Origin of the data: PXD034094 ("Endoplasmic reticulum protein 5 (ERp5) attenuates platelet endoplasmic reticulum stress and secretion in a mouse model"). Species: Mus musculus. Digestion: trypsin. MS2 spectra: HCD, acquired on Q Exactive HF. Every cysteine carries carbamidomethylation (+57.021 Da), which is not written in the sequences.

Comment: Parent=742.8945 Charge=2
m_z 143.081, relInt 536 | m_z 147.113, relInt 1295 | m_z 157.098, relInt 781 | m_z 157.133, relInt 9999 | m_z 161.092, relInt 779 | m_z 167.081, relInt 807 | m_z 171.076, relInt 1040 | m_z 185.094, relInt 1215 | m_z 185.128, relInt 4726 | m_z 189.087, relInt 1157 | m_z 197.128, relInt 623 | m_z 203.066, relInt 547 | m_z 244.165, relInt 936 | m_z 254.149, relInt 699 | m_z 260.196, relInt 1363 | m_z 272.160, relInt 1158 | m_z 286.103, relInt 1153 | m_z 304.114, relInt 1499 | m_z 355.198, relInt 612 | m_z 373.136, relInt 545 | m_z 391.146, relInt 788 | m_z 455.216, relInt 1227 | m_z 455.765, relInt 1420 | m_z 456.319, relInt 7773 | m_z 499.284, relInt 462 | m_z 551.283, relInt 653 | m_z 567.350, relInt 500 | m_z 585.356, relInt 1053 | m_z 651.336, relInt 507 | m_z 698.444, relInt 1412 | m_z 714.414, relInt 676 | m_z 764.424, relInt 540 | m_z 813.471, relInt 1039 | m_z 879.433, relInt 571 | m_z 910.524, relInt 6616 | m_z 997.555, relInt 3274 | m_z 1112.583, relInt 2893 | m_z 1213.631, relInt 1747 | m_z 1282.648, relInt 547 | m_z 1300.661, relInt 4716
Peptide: AISTDSPDLEPVLK
ID confidence: 0.99
Modifications: none | Precursor error: -1.7 ppm | Share of listed intensity explained: 95%
Assigned peaks:
m/z 157.13: a2
m/z 456.32: y4
m/z 910.52: y8
m/z 185.13: b2
m/z 1300.66: y12
m/z 997.56: y9
m/z 1112.58: y10
m/z 1213.63: y11
m/z 304.11: internal STD
m/z 455.77: y8++
m/z 698.44: y6
m/z 260.20: y2
m/z 147.11: y1
m/z 455.22: internal PDLE
m/z 185.09: internal SP
m/z 272.16: b3
m/z 189.09: internal ST
m/z 286.10: internal STD-H2O
m/z 585.36: y5
m/z 171.08: internal ST-H2O
m/z 813.47: y7
m/z 244.17: a3
m/z 167.08: internal SP-H2O
m/z 391.15: internal STDS
m/z 157.10: internal SP-CO
m/z 161.09: internal ST-CO
m/z 254.15: b3-H2O
m/z 197.13: internal PV
m/z 355.20: b4-H2O
m/z 203.07: internal DS
m/z 1282.65: y12-H2O
m/z 651.34: internal PDLEPV
m/z 567.35: y5-H2O
m/z 499.28: y9++